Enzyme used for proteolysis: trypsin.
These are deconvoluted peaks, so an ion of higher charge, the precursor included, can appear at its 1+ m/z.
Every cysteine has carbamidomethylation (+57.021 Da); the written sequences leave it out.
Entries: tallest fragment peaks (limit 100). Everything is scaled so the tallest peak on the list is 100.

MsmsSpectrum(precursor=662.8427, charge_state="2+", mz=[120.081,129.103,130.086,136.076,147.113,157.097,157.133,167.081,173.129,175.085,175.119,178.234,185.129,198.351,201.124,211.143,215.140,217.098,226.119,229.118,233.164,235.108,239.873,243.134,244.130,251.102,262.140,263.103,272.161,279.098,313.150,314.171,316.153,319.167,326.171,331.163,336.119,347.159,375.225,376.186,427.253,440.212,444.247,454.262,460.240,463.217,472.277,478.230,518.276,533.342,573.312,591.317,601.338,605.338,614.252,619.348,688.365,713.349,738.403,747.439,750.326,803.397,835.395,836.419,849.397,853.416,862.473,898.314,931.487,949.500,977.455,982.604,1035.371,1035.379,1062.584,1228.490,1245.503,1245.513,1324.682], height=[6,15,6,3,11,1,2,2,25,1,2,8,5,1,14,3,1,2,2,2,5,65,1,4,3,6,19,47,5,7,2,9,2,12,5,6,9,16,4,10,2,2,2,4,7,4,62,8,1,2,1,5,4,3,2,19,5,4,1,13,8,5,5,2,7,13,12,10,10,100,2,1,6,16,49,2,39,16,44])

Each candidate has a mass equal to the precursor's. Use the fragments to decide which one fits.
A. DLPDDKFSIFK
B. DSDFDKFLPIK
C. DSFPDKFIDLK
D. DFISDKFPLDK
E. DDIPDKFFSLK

Select D (DFISDKFPLDK). The counts of b and y ions that match are 4 for A, 2 for B, 3 for C, 14 for D and 2 for E.

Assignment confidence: confident
Peak assignments: 949.50 -> y8; 235.11 -> a2; 472.28 -> y4; 1062.58 -> y9; 263.10 -> b2; 1324.68 -> precursor; 173.13 -> int(IS-CO); 262.14 -> y2; 619.35 -> y5; 129.10 -> y1-H2O; 201.12 -> int(IS); 853.42 -> b7; 747.44 -> y6; 862.47 -> y7; 147.11 -> y1; 931.49 -> y8-H2O; 376.19 -> b3; 478.23 -> int(SDKF); 130.09 -> y1-NH3; 120.08 -> immonium F; 331.16 -> int(SDK); 326.17 -> int(PLD); 835.40 -> b7-H2O; 375.23 -> y3; 463.22 -> b4; 601.34 -> y5-H2O; 454.26 -> y4-H2O; 605.34 -> y10 2+; 244.13 -> y2-H2O; 211.14 -> int(PL); 444.25 -> int(ISDK); 316.15 -> int(ISD); 229.12 -> int(LD); 313.15 -> int(SDK-H2O)